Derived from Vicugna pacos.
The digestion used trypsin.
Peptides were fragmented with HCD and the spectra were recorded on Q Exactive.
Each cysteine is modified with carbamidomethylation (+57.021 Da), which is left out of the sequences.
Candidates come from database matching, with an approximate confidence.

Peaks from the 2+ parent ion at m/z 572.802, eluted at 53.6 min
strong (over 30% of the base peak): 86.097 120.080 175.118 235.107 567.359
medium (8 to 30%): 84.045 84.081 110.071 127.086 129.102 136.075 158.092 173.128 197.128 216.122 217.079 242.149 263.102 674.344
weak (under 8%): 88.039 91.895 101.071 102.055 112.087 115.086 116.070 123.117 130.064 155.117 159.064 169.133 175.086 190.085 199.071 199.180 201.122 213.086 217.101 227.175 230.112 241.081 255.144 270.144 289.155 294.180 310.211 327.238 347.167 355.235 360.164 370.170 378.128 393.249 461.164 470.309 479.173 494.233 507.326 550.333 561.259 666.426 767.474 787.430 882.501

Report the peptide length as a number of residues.
10 residues long.

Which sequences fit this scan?
DFDTVPPVVR, probability 99%

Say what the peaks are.
a2 235.11, y5 567.36, y1 175.12, immonium F 120.08, b2 263.10, internal VP 197.13, internal DT 217.08, internal TV-CO 173.13, y1-NH3 158.09, y5-NH3 550.33, internal VPP 294.18, b4-H2O 461.16, internal VP-CO 169.13, immonium R-NH3 112.09, y7 767.47, y6 666.43, internal DT-H2O 199.07, y4 470.31, y8 882.50, a1 88.04, internal TV 201.12, b3 378.13, internal VPPV 393.25, b4 479.17

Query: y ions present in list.
y1, y4, y5, y6, y7 and y8.

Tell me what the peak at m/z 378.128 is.
The ion observed at m/z 378.128 is b3. It represents the first 3 residues (DFD), charge 1+.

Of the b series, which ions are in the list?
b2, b3 and b4.

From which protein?
Complement C3 (C3, A0A6I9IV73), residues 1246 to 1255.